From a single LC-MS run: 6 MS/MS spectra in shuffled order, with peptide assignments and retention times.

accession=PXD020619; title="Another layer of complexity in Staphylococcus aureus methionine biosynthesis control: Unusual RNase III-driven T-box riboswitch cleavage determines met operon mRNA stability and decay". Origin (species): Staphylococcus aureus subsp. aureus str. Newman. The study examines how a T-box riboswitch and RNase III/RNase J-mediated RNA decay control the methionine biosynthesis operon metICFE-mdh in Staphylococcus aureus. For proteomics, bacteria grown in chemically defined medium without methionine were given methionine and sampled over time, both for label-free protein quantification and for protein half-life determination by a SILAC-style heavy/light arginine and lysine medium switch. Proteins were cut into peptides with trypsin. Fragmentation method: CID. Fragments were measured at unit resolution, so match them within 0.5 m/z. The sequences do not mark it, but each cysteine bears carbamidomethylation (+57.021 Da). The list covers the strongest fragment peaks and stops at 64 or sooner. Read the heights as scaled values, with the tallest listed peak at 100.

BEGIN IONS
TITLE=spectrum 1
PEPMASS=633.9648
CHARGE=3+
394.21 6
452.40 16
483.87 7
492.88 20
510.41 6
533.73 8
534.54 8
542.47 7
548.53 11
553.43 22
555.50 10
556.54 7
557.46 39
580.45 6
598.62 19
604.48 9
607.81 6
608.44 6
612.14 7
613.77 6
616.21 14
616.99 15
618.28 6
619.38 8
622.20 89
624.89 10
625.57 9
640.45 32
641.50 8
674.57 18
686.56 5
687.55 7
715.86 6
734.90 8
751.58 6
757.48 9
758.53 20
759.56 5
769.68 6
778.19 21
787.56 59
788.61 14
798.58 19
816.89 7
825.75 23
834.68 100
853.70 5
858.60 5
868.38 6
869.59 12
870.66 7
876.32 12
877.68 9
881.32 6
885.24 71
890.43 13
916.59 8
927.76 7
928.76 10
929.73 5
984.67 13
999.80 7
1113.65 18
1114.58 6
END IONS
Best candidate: MTLSHVEADEFSTFASK (0.99)
Interpreted peaks: 452.40 (y4), 492.88 (b9++), 548.53 (b10-H2O++), 553.43 (y5), 557.46 (b10++), 622.20 (b11-H2O++), 640.45 (y6), 674.57 (b12++), 778.19 (y14++), 787.56 (y7), 788.61 (y7 13C), 798.58 (b7 or b14++), 834.68 (y15++), 869.59 (b8), 870.66 (b8 13C), 877.68 (b16++), 885.24 (y16++), 916.59 (y8), 984.67 (b9), 1113.65 (b10), 1114.58 (b10 13C)
Eluted at 92.6 min

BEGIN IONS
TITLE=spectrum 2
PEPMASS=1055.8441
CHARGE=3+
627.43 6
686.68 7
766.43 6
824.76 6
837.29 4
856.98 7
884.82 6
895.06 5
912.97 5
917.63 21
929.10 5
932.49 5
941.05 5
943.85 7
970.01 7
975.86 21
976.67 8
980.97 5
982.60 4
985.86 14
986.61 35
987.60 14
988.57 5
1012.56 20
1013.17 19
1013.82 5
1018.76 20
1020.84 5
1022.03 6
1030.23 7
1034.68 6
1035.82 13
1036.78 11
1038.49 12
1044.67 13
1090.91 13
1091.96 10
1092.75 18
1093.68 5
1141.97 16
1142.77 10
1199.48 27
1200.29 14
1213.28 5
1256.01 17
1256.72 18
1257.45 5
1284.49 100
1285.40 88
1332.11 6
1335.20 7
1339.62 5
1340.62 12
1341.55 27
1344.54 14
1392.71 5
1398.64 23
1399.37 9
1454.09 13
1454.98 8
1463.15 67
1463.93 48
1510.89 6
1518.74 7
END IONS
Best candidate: IQEDIGLDVLVHGEFERNDMVEFFGEK (0.99)
Interpreted peaks: 627.43 (y5), 917.63 (y15++), 975.86 (b17++ or y25+++), 985.86 (y16++), 986.61 (y8), 987.60 (y8 13C), 1035.82 (y17++), 1090.91 (b19++), 1141.97 (y19++), 1199.48 (y20++), 1256.01 (y21++), 1284.49 (y22++), 1340.62 (y23++), 1398.64 (y24++), 1463.15 (y25++), 1518.74 (b14)
Eluted at 161.3 min

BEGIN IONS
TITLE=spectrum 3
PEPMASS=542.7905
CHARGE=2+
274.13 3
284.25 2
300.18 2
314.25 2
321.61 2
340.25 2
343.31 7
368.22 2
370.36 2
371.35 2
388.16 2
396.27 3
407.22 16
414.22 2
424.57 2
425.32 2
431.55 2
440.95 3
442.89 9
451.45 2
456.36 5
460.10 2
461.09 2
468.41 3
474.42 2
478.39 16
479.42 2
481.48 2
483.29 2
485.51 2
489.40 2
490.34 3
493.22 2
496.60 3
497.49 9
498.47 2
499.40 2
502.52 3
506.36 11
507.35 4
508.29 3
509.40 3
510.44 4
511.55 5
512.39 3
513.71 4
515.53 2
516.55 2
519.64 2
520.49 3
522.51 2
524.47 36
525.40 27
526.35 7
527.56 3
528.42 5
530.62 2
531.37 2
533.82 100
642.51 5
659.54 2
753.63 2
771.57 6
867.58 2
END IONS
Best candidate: EALENGKPAR (0.90)
Interpreted peaks: 314.25 (b3), 343.31 (y3), 425.32 (b4-H2O), 442.89 (y8++), 478.39 (y9++), 528.42 (y5), 533.82 (precursor-H2O++), 642.51 (y6), 771.57 (y7)
Eluted at 19.1 min

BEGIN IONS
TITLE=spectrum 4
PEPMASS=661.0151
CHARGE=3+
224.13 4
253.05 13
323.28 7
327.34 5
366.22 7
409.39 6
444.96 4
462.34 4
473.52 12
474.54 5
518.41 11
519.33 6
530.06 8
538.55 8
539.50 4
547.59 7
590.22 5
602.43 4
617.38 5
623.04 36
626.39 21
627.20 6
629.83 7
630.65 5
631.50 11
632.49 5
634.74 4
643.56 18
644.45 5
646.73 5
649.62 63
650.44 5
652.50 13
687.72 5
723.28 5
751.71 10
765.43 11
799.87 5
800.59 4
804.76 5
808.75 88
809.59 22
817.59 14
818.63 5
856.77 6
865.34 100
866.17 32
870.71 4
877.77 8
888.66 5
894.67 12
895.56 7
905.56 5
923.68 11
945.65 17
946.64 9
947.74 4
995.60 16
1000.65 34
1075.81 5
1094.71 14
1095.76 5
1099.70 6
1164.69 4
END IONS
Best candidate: DHLNQDVTIGAWLTNKR (0.99)
Interpreted peaks: 253.05 (b2), 366.22 (b3), 409.39 (y6++), 444.96 (y7++), 473.52 (y8++), 518.41 (y4), 530.06 (y9++), 547.59 (b10++), 623.04 (y16+++), 631.50 (y5), 632.49 (y5 13C), 687.72 (y12++), 751.71 (y13++), 808.75 (y14++), 817.59 (y6), 818.63 (y6 13C), 865.34 (y15++), 888.66 (y7), 945.65 (y8), 946.64 (y8 13C), 1164.69 (b11)
Eluted at 91.6 min

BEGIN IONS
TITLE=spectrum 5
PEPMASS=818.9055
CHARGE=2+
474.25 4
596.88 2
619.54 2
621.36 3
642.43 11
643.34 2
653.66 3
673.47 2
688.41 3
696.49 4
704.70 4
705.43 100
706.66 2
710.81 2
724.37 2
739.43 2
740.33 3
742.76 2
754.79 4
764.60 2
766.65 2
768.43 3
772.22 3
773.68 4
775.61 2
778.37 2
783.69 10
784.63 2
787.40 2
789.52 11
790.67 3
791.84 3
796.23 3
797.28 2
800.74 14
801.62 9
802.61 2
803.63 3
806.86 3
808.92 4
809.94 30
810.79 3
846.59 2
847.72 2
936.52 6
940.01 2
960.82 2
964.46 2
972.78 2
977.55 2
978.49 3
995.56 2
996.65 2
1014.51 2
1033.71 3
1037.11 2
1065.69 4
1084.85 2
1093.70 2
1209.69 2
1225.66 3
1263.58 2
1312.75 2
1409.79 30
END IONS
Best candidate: QVPSCEFFPVEAVK (0.99)
Interpreted peaks: 642.43 (y6), 643.34 (y6 13C), 705.43 (y12++), 789.52 (y7), 790.67 (y7 13C), 809.94 (precursor-H2O++), 936.52 (y8), 977.55 (b8-H2O), 978.49 (b8-NH3), 995.56 (b8), 1065.69 (y9), 1225.66 (y10), 1312.75 (y11), 1409.79 (y12)
Eluted at 99.0 min

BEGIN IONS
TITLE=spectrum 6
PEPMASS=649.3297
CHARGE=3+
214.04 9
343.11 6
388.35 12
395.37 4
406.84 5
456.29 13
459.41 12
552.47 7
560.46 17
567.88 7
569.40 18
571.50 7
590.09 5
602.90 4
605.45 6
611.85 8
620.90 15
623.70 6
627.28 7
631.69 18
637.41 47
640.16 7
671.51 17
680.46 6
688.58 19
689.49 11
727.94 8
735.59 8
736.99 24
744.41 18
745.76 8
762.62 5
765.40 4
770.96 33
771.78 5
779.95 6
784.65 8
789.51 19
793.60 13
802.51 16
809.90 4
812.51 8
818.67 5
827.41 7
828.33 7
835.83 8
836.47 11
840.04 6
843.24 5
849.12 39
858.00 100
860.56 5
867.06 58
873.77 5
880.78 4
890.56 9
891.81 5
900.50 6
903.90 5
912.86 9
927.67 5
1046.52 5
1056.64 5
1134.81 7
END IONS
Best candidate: NVEILNEDETTQTALQK (0.99)
Interpreted peaks: 214.04 (b2), 343.11 (b3), 388.35 (y3), 395.37 (y7++), 456.29 (b4), 459.41 (y4), 560.46 (y5), 567.88 (y10++), 569.40 (b5), 620.90 (b11-H2O++), 671.51 (y6-NH3), 688.58 (y6), 735.59 (b13-H2O++), 736.99 (y13-H2O++), 744.41 (b13++), 745.76 (y13++), 770.96 (b14-H2O++), 779.95 (b14++), 789.51 (y7), 793.60 (y14-H2O++), 802.51 (y14++), 812.51 (b7), 836.47 (b15++), 858.00 (y15-H2O++), 867.06 (y15++), 890.56 (y8), 900.50 (b16++), 1056.64 (b9)
Eluted at 80.3 min